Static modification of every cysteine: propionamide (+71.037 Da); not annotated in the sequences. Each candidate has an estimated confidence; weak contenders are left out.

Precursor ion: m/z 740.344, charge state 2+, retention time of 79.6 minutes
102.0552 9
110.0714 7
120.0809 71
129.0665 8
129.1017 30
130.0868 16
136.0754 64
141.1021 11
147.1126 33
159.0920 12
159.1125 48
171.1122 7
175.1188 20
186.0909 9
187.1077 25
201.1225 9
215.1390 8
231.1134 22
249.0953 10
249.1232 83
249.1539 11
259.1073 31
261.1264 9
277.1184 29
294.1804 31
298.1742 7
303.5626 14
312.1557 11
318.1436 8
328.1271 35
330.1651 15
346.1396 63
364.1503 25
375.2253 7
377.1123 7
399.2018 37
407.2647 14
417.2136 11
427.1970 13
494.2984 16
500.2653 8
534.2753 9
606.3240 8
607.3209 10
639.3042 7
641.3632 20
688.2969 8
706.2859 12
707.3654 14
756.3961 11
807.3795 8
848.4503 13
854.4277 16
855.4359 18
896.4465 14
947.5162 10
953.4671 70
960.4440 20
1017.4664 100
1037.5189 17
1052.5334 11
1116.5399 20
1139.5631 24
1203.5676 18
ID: EFSVGGM(+15.99)DFSLFK
Conf.: very high
Alternative assignments: nothing close
Monoisotopic mass: 1478.6752 Da | Matched intensity: 61% | Cleavages seen: 10 of 12 | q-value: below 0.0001 | Protein: UDP-glucose ceramide glucosyltransferase-like 1 (UGGT1, A0AAA9TE87) | Species: Bos taurus | Order not fixed by the main ion series: E1-F2, G6-M7
Marked peaks:
y9 1017.4664
a2 249.1232
F immonium 120.0809
y9-64 953.4671
b3-18 346.1396
internal-SV-28 159.1125
y1 147.1126
y2 294.1804
b2-18 259.1073
y1-18 129.1017
b2 277.1184
b3 364.1503
internal-SV 187.1077
y8 960.4440
y10 1116.5399
y5 641.3632
y11 1203.5676
y1-17 130.0868
y4 494.2984
y8-64 896.4465
y3 407.2647
b7-18 706.2859
y6 756.3961
y10-64 1052.5334
internal-SL 201.1225
a1 102.0552
internal-GGM(+15.99)D 377.1123

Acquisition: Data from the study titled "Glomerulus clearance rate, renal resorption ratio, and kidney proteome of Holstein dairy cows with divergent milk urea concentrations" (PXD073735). The sample was obtained from Bos taurus. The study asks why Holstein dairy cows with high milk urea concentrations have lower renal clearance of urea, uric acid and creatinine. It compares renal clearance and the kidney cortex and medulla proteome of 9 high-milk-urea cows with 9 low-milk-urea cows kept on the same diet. The digestion used trypsin. The spectra were recorded on Q Exactive HF.